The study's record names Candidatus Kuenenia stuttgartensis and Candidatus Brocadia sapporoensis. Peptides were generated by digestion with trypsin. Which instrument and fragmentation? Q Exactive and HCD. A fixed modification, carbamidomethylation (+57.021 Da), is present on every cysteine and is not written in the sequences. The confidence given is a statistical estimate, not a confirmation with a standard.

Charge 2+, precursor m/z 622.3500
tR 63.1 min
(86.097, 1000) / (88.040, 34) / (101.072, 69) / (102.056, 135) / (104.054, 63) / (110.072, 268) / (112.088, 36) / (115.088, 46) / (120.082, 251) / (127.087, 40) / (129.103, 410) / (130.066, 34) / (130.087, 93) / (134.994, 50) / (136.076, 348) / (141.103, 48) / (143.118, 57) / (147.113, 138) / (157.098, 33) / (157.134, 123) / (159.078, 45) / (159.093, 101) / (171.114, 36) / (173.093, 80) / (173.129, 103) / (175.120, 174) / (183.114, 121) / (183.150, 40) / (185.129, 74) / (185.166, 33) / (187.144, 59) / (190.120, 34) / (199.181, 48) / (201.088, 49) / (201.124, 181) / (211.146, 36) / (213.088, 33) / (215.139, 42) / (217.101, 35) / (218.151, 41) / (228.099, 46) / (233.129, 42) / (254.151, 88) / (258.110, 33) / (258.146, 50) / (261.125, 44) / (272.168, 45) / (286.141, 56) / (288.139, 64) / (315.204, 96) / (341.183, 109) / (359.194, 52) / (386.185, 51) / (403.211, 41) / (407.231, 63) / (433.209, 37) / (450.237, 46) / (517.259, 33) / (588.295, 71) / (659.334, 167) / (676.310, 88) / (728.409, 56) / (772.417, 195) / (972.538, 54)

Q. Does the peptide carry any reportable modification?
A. No, none to report.

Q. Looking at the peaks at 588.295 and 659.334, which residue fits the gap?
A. gap=71.039; residue=alanine (A); residue mass=71.037

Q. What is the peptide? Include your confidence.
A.
* ISASILAANPMR	0.99

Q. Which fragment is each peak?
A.
| m/z | ion |
|---|---|
| 86.097 | immonium L/I |
| 104.054 | immonium M |
| 112.088 | immonium R-NH3 |
| 173.129 | a2 |
| 175.120 | y1 |
| 183.114 | b2-H2O |
| 201.124 | b2 |
| 254.151 | b3-H2O |
| 341.183 | b4-H2O |
| 359.194 | b4 |
| 386.185 | y3-NH3 |
| 403.211 | y3 |
| 517.259 | y4 |
| 588.295 | y5 |
| 659.334 | y6 |
| 772.417 | y7 |
| 972.538 | y9 |

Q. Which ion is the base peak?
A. The peak at m/z 86.097 belongs to immonium L/I, i.e. the immonium ion of leucine or isoleucine.

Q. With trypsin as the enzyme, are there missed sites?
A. No missed sites.

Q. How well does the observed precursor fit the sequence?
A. The expected m/z is 622.3450, making the error +8.0 ppm.